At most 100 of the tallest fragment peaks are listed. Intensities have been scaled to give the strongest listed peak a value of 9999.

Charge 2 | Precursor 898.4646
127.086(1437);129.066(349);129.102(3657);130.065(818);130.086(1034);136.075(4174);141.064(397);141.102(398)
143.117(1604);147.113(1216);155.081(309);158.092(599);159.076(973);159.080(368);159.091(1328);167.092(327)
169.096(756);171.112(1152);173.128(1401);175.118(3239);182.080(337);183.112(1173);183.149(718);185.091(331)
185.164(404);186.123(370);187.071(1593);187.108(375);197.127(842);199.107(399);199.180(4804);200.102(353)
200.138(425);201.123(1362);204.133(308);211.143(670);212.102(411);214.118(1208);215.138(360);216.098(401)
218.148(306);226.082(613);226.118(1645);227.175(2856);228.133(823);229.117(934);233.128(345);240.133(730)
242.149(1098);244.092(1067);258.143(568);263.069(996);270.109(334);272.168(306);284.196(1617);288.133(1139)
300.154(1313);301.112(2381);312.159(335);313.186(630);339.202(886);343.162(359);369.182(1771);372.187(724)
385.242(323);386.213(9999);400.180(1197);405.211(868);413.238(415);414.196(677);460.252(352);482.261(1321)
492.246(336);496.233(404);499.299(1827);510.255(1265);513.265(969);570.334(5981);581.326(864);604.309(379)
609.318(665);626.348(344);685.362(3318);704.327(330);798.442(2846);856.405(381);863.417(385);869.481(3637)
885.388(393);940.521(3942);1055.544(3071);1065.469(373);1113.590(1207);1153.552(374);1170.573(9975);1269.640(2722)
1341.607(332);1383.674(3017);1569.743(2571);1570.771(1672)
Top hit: LLGENVDDAALDALPNR 99%
Modifications: none | Theoretical neutral mass: 1794.9112 Da | Mass error: +1.9 ppm | Intensity explained: 66% | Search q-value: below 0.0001 | From protein: Nicastrin (PHATRDRAFT_43532, B7FSJ4) | Protein positions: 294-310 | Order not fixed by the main ion series: P15-N16
Peaks accounted for:
* 386.213 = y3
* 1170.573 = y11
* 570.334 = y5
* 199.180 = a2
* 940.521 = y9
* 869.481 = y8
* 685.362 = y6
* 175.118 = y1
* 1055.544 = y10
* 1383.674 = y13
* 227.175 = b2
* 798.442 = y7
* 1269.640 = y12
* 1569.743 = y15
* 301.112 = int GEN
* 499.299 = y4
* 284.196 = b3
* 143.117 = int LG-CO
* 187.071 = int GE
* 201.123 = int LD-CO
* 300.154 = int LGE
* 510.255 = b5-NH3
* 214.118 = int NV
* 400.180 = int GENV
* 171.112 = int LG
* 244.092 = int EN
* 159.076 = int GE-CO
* 229.117 = int LD
* 183.149 = int LP-CO
* 414.196 = int LGEN
* 211.143 = int LP
* 609.318 = b6-NH3
* 226.082 = int EN-H2O
* 158.092 = y1-NH3
* 413.238 = b4
* 212.102 = int PN
* 216.098 = int EN-CO
* 856.405 = b8
* 1153.552 = y11-NH3
* 186.123 = int NV-CO
* 343.162 = int ENV
* 626.348 = b6
* 385.242 = a4

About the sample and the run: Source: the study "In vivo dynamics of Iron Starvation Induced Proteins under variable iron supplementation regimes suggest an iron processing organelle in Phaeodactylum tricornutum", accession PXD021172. Derived from Phaeodactylum tricornutum. Experimental condition: material: cells. Proteins were proteolysed with trypsin. Source instrument: Q Exactive Plus.